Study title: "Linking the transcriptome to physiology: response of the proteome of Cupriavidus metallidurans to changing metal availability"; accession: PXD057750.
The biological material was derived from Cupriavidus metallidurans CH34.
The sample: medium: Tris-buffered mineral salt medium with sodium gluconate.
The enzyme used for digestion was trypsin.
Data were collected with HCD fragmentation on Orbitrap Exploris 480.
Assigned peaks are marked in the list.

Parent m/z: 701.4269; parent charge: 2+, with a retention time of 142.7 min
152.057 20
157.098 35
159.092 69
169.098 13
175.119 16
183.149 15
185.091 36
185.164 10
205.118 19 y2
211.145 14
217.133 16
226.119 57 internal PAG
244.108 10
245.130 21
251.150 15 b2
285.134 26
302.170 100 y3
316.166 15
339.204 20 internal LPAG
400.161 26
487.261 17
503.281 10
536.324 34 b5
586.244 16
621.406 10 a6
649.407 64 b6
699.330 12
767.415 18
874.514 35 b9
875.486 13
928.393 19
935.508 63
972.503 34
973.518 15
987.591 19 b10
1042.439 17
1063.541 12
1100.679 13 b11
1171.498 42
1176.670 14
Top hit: HLTALLPAGILPSV - 0.99
Mods: none | Calculated monoisotopic mass: 1400.8391 Da | Error: +0.1 ppm | Share of listed intensity explained: 38% | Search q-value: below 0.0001 | Measured neutral mass: 1400.839 Da